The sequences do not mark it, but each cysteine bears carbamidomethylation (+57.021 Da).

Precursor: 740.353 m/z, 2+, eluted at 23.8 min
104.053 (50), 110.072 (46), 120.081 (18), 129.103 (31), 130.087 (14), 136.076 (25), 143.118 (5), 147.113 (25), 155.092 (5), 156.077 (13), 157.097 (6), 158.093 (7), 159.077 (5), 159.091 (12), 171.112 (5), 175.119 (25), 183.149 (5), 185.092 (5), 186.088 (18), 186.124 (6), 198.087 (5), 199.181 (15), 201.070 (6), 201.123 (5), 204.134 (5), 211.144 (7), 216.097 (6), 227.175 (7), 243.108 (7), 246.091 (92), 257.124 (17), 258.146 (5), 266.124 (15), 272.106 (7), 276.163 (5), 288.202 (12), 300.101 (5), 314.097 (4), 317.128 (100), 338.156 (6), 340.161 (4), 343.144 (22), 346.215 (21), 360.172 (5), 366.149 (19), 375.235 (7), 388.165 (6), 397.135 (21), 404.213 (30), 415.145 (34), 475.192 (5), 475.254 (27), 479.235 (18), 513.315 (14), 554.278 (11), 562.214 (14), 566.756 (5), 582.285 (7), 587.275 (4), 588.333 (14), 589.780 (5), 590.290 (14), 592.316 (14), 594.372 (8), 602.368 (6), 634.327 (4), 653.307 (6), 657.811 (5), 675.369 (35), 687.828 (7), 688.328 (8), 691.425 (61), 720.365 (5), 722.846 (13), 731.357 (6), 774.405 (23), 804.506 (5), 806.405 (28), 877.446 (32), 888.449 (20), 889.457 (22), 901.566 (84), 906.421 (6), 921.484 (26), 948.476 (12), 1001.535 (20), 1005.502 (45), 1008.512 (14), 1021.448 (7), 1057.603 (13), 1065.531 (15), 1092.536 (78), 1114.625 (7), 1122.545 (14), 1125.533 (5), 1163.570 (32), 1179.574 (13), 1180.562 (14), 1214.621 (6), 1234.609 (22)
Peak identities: [(147.113, "y1 +K"), (404.213, "y4 +GAE"), (475.254, "y5 +A"), (588.333, "y6 +L"), (675.369, "y7 +S"), (806.405, "y8 +M"), (877.446, "y9 +A"), (948.476, "y10 +A"), (1005.502, "y11 +G"), (1092.536, "y12 +S"), (1163.570, "y13 +A"), (582.285, "y13++"), (1234.609, "y14 +A"), (246.091, "b2 +MN"), (317.128, "b3 +A"), (388.165, "b4 +A"), (475.192, "b5 +S"), (129.103, "y1-H2O"), (130.087, "y1-NH3"), (258.146, "y2-H2O"), (300.101, "b3-NH3"), (360.172, "a4"), (198.087, "int(ASG-H2O)"), (216.097, "int(ASG)"), (257.124, "int(NAA)"), (104.053, "imm. M")]
Possible identities:
1. MNAASGAAMSLAGAEK [almost certain, 99%]
Formula: C59H102N18O22S2
Calculated mass: 1478.6857 Da
Matched intensity: 43%
Observed mass: 1478.691 Da
Stretches of unproven order: M1-N2, G13-E15
Probable co-eluting peptide: VGGSGGGSFGDNLVTR (2+), giving b2 157.097, y1 175.119, y3 375.235, y7 774.405, y8 921.484, y9 1008.512, y10 1065.531, y12 1179.574

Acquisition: The material is from Homo sapiens. Conditions of this sample: run type: fraction series; strain: Hep3B; material: cells; health: hepatocellular carcinoma; method: Q Exactive, data-dependent LC-MS/MS; fraction: fraction 4. Fragmentation method: HCD.